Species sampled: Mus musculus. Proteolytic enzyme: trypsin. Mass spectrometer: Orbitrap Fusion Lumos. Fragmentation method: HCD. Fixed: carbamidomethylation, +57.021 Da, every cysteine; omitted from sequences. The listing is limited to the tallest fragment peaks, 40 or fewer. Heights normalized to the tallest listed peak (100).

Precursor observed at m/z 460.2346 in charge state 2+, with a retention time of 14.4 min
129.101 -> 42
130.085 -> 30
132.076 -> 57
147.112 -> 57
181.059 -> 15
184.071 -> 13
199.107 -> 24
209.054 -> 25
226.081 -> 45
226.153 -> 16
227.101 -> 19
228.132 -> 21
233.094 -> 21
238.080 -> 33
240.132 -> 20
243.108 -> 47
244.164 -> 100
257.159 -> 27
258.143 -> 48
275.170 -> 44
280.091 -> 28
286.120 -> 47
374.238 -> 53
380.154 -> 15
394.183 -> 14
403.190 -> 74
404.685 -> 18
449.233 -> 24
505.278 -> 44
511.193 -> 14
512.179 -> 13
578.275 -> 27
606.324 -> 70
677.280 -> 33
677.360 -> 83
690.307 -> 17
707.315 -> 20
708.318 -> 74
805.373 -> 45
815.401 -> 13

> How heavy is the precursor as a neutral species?
By the relation M = (m/z − 1.00728) × 2, M is 918.455 Da.

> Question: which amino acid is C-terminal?
K, that is, lysine.

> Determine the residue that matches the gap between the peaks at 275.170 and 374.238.
The observed gap, 99.068, agrees with the residue mass of valine (V), 99.068.

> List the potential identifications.
NQATMVQK (secure)

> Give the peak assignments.
- 129.101: y1-H2O
- 130.085: y1-NH3
- 147.112: y1
- 226.081: b2-NH3
- 243.108: b2
- 257.159: y2-H2O
- 258.143: y2-NH3
- 275.170: y2
- 374.238: y3
- 505.278: y4
- 606.324: y5
- 677.360: y6

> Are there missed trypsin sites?
No site was missed.

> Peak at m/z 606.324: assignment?
m/z 606.324: y5, the last 5 residues (TMVQK), charge 1+.

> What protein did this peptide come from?
Diacylglycerol kinase zeta (Dgkz, Q80UP3), residues 618 to 625.